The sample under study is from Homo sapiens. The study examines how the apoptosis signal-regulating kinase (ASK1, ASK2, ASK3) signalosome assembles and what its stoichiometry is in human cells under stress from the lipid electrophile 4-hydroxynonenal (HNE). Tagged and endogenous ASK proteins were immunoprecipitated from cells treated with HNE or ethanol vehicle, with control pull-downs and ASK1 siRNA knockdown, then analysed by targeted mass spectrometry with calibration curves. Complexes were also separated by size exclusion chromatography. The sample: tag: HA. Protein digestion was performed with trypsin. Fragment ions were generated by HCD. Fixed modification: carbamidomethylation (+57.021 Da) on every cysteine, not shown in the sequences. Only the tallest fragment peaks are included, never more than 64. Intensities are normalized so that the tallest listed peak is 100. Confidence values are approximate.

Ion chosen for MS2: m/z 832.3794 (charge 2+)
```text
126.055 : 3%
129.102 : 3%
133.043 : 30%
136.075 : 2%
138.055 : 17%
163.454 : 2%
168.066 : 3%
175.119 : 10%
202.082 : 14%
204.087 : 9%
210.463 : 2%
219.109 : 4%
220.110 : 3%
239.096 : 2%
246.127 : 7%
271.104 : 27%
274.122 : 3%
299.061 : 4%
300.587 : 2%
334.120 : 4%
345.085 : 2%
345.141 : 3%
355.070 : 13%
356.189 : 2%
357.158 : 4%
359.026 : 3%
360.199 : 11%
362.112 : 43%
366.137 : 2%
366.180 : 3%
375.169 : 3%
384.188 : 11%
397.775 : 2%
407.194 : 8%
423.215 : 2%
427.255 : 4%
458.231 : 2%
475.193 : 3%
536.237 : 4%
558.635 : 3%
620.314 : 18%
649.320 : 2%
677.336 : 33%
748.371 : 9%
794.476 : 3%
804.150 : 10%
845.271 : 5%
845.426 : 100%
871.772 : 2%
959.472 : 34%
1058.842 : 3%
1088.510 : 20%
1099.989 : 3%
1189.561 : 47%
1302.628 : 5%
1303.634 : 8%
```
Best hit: SNCITENPAGPYGQR - 0.99
PTMs: only the fixed ones; Monoisotopic mass: 1662.7420 Da; Mass error: +1.3 ppm; Protein match: Mitogen-activated protein kinase kinase kinase 15 (MAP3K15, Q6ZN16); Residues: 1225-1239; Precursor neutral mass: 1662.744 Da
Peak assignments: [(133.043, "C(cam) immonium"), (136.075, "Y immonium"), (175.119, "y1"), (202.082, "b2"), (246.127, "int. CI-CO"), (274.122, "int. CI"), (334.120, "a3"), (345.085, "b3-NH3"), (345.141, "int. TEN"), (357.158, "int. CIT-H2O"), (360.199, "y3"), (362.112, "b3"), (366.180, "y7-NH3++"), (375.169, "int. CIT"), (423.215, "y8++"), (475.193, "b4"), (620.314, "y5"), (677.336, "y6"), (748.371, "y7"), (845.426, "y8"), (959.472, "y9"), (1088.510, "y10"), (1189.561, "y11")]